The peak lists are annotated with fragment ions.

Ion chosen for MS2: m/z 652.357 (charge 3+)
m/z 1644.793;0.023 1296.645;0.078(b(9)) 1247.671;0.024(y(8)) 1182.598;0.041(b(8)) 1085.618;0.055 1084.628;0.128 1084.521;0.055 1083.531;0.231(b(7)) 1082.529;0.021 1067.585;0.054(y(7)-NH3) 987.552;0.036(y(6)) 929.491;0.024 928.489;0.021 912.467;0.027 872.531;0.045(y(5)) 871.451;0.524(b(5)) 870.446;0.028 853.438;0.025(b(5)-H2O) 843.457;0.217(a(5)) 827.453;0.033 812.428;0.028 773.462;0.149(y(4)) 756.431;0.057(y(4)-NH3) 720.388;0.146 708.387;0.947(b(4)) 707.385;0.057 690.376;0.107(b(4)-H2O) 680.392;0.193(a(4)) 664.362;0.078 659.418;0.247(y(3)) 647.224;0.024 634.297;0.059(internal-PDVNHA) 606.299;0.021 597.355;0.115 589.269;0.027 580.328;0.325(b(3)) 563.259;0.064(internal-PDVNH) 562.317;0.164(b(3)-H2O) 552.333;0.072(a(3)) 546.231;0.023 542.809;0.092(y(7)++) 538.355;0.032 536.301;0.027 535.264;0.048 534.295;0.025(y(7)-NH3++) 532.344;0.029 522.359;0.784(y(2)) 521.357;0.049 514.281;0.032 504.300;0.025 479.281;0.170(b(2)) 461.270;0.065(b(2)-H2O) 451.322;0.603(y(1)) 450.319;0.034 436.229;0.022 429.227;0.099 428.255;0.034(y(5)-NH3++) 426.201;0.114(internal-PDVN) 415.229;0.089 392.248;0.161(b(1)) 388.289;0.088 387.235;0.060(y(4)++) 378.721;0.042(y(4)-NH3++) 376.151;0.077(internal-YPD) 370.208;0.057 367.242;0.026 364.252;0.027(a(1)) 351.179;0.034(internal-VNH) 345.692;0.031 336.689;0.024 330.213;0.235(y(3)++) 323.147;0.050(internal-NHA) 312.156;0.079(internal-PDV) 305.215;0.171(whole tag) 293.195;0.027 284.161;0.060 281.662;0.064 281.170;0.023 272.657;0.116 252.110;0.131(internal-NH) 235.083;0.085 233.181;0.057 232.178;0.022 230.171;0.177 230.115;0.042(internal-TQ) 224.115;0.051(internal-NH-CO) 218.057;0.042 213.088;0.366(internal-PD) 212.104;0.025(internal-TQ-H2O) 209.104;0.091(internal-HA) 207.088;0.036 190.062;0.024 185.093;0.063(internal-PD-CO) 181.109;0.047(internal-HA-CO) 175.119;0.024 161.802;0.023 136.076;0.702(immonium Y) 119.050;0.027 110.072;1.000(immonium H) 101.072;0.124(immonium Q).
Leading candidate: [TMTpro]-SSTQYPDVNHAK[TMTpro] (prob. 99%)
Modified residues: a TMTpro tag on the N-terminus and a TMTpro tag on K12 | Monoisotopic mass: 1954.0405 Da | Protein: Malate dehydrogenase, cytoplasmic (MDH1, P40925) | Termini: one end was not made by the enzyme | Residues whose order the peaks leave open: none

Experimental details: The sample was prepared from Homo sapiens. Sample details: strain: PC3; fraction: 8. Protease: trypsin. Spectra from Q Exactive, fragmentation method HCD.